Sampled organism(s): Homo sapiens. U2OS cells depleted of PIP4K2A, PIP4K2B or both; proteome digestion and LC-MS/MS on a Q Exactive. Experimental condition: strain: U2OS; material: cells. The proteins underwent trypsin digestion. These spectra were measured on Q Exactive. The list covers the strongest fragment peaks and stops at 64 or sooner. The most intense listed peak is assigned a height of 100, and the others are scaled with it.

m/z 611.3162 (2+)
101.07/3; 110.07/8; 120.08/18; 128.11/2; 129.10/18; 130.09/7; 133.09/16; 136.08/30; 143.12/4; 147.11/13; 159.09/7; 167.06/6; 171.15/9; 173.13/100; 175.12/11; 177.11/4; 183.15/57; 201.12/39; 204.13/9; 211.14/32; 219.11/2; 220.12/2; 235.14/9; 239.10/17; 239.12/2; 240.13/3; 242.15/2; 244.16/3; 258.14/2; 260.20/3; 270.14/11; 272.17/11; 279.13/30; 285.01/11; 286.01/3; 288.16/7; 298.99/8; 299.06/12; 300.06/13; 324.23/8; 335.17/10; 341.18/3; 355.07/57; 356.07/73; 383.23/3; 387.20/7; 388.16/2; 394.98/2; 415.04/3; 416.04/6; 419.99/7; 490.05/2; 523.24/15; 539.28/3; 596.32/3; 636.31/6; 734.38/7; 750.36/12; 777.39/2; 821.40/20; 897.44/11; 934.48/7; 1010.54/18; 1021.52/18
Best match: SLSLANLGMMGK [0.90]
Modified residues: none
Formula: C51H92N14O16S2
Calculated mass: 1220.6257 Da
Source protein: F-box/LRR-repeat protein 18 (FBXL18, Q96ME1)
Protein positions: 562-573
Neutral mass: 1220.618 Da
Stretches of unproven order: S1-L2, G8-M9
Interpreted peaks:
| m/z | ion |
|---|---|
| 129.10 | y1-H2O |
| 130.09 | y1-NH3 |
| 147.11 | y1 |
| 173.13 | a2 |
| 201.12 | b2 |
| 204.13 | y2 |
| 270.14 | b3-H2O |
| 288.16 | b3 |
| 335.17 | y3 |
| 383.23 | b4-H2O |
| 523.24 | y5 |
| 636.31 | y6 |
| 750.36 | y7 |
| 821.40 | y8 |
| 934.48 | y9 |
| 1021.52 | y10 |